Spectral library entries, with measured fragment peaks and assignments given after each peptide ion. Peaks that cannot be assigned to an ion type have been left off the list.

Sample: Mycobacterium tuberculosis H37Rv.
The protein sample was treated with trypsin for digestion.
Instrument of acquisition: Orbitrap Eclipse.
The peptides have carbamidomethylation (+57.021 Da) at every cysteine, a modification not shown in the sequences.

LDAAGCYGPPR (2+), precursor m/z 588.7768
272.177,"100" "y2"
201.124,"42" "a2"
806.366,"34" "y7"
229.119,"24" "b2"
877.405,"24" "y8"
948.440,"18" "y9"
1063.471,"14" "y10"
175.119,"14" "y1"
426.249,"13" "y4"
136.076,"11" "imm. Y"
749.345,"9" "y6"
369.228,"9" "y3"
255.149,"5" "y2-NH3"
258.110,"3" "internal-DAA"
352.202,"3" "y3-NH3"
211.107,"2" "b2-H2O"
Assignment confidence: 99%

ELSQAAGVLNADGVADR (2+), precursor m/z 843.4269
1086.555,"100" "y11"
1157.592,"86" "y12"
930.466,"78" "y9"
517.274,"49" "y5"
1228.629,"45" "y13"
817.383,"40" "y8"
511.253,"22" "b5-H2O"
1029.536,"21" "y10"
175.119,"20" "y1"
216.098,"19" "internal-SQ"
440.214,"16" "b4-H2O"
215.139,"16" "a2"
703.339,"15" "y7"
361.184,"14" "y3"
287.135,"13" "internal-SQA"
632.303,"12" "y6"
312.156,"12" "b3-H2O"
271.140,"11" "internal-QAA"
529.263,"10" "b5"
200.103,"8" "internal-QA"
329.182,"8" "internal-LSQ"
243.134,"8" "b2"
639.310,"8" "b7-H2O"
582.292,"7" "b6-H2O"
225.124,"6" "b2-H2O"
198.087,"6" "internal-SQ-H2O"
1443.720,"5" "y15"
913.439,"5" "y9-NH3"
1356.694,"5" "y14"
834.421,"5" "precursor-H2O^2"
756.388,"5" "b8"
600.305,"4" "b6"
358.172,"4" "internal-SQAA"
657.321,"4" "b7"
738.379,"4" "b8-H2O"
458.225,"4" "b4"
311.171,"4" "internal-LSQ-H2O"
669.844,"4" "y14-H2O^2"
800.354,"4" "y8-NH3"
400.219,"3" "internal-LSQA"
Assignment confidence: 99%

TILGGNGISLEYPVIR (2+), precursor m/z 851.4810
976.548,"100" "y8"
187.143,"79" "a2"
175.118,"55" "y1"
1374.745,"47" "y13"
215.138,"34" "b2"
1146.649,"33" "y10"
484.323,"33" "y4"
647.387,"33" "y5"
288.202,"31" "y2"
776.430,"22" "y6"
889.515,"17" "y7"
136.075,"13" "imm. Y"
1089.624,"13" "y9"
1317.714,"13" "y12"
271.176,"13" "y2-NH3"
1487.838,"13" "y14"
197.128,"10" "b2-H2O"
286.114,"8" "internal-GGNG"
310.214,"6" "b3-H2O"
735.403,"5" "y14-H2O^2"
158.092,"5" "y1-NH3"
Assignment confidence: 99%

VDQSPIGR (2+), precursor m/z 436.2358
442.279,"100" "y4"
529.311,"71" "y5"
772.398,"66" "y7"
657.370,"60" "y6"
640.346,"33" "y6-NH3"
175.119,"22" "y1"
187.108,"21" "a2"
232.140,"19" "y2"
320.183,"18" "y6-H2O^2"
221.643,"16" "y4^2"
215.103,"15" "b2"
244.093,"14" "internal-DQ"
639.359,"11" "y6-H2O"
425.253,"10" "y4-NH3"
755.374,"8" "y7-NH3"
183.149,"8" "internal-PI-CO"
345.226,"7" "y3"
198.087,"6" "internal-QS-H2O"
754.387,"6" "y7-H2O"
216.099,"6" "internal-QS"
158.092,"5" "y1-NH3"
343.163,"5" "b3"
112.087,"4" "imm. R-NH3"
188.104,"4" "internal-QS-CO"
511.298,"4" "y5-H2O"
424.268,"3" "y4-H2O"
211.144,"3" "internal-PI"
331.126,"3" "internal-DQS"
313.117,"2" "internal-DQS-H2O"
268.167,"2" "internal-PIG"
157.097,"2" "internal-SP-CO"
328.200,"2" "y3-NH3"
377.699,"2" "y7-H2O^2"
430.198,"2" "b4"
185.091,"1" "internal-SP"
315.168,"1" "a3"
Assignment confidence: 99%

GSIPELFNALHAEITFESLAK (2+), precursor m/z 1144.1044
340.188,"100" "internal-IPE"
1245.648,"54" "y11"
672.339,"43" "internal-PELFNA"
218.150,"43" "y2"
418.265,"38" "y4"
129.102,"37" "y1-H2O"
795.426,"35" "y7"
1108.592,"35" "y10"
240.135,"34" "b3-H2O"
120.081,"33" "imm. F"
147.113,"32" "y1"
451.233,"27" "internal-LHAE"
130.086,"27" "y1-NH3"
1250.666,"24" "b12"
331.235,"24" "y3"
694.386,"21" "y6"
1037.558,"19" "y9"
200.140,"19" "y2-H2O"
547.312,"16" "y5"
110.071,"15" "imm. H"
346.142,"14" "internal-FES-H2O"
487.256,"14" "internal-PELF"
484.247,"14" "b5"
201.124,"13" "y2-NH3"
1358.742,"13" "y12"
364.151,"13" "internal-FES"
908.498,"12" "y8"
333.158,"11" "internal-FNA"
579.310,"11" "b6-H2O"
Assignment confidence: 99%